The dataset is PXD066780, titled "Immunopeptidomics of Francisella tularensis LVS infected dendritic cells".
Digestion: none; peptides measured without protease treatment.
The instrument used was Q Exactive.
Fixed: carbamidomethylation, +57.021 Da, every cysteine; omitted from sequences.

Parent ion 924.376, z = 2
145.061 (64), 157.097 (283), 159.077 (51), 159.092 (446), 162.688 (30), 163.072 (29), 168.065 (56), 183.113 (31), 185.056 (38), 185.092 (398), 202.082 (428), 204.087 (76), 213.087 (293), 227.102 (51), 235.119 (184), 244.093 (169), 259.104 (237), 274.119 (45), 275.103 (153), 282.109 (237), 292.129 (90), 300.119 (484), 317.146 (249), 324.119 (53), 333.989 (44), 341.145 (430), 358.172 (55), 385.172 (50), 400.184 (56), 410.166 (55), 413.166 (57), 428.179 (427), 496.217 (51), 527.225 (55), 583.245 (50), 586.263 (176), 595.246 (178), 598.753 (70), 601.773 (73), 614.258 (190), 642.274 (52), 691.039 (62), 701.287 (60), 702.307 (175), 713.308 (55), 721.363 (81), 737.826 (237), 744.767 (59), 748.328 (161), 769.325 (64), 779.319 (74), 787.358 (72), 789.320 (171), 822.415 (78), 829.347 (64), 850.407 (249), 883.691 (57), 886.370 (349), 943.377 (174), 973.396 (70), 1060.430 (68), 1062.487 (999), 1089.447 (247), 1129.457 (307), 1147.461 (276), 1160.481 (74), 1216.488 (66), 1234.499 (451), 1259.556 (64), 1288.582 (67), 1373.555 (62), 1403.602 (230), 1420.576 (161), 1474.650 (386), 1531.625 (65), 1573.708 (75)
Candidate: SPDQWSSSSPHSASDWS, very high, 99%
Calculated monoisotopic mass: 1846.7394 Da; Matched intensity: 46%; Bond coverage: 12 of 16; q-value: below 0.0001; From protein: Neurogenic locus notch homolog protein 2 (Notch2, O35516); Position in protein: 2423-2439; Neutral mass: 1846.737 Da
Annotated peaks: 157.097 -> a2; 159.092 -> immonium W; 185.092 -> b2; 274.119 -> y2-18; 282.109 -> b3-18; 292.129 -> y2; 300.119 -> b3; 341.145 -> int. PDQ; 400.184 -> a4; 410.166 -> b4-18; 428.179 -> b4; 527.225 -> int. PDQW; 586.263 -> a5; 595.246 -> int. PHSASD; 598.753 -> b11^2; 614.258 -> b5; 642.274 -> b12^2; 701.287 -> b6; 789.320 -> y7; 886.370 -> y8; 973.396 -> y9; 1060.430 -> y10; 1129.457 -> y11-18; 1147.461 -> y11; 1216.488 -> y12-18; 1234.499 -> y12; 1420.576 -> y13